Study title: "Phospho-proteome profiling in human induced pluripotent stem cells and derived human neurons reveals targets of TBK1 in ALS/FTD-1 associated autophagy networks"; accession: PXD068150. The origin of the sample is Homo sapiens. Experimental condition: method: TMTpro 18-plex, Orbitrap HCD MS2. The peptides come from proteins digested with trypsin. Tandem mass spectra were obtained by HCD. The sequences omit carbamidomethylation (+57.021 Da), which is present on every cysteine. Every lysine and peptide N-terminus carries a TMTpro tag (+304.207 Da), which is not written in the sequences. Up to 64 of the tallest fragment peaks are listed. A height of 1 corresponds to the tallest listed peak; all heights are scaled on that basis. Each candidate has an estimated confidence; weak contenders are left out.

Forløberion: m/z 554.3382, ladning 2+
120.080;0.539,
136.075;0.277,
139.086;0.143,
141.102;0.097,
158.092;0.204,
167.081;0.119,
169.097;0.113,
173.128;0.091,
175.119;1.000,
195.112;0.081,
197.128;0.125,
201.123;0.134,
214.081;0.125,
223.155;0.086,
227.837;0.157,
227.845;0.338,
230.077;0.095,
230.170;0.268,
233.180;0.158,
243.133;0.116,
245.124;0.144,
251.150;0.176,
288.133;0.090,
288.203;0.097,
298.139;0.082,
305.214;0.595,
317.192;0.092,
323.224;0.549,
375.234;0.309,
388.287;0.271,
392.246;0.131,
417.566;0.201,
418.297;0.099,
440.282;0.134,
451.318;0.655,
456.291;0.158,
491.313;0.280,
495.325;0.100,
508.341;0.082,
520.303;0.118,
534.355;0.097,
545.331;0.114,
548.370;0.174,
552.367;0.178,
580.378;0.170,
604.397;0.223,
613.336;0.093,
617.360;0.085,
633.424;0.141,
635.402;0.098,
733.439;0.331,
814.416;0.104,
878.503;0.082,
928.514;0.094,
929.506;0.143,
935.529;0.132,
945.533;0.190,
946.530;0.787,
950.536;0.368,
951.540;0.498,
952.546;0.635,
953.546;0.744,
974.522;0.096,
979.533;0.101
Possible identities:
  SVIELSR [0.75]
  SVIEISR [0.20]
Marked peaks, assuming the first:
175.12 → y1
375.23 → y3
617.36 → y5
392.25 → b1
491.31 → b2
604.40 → b3
733.44 → b4
158.09 → y1-NH3
245.12 → y2-NH3
545.33 → precursor-H2O^2
305.21 → cleaved tag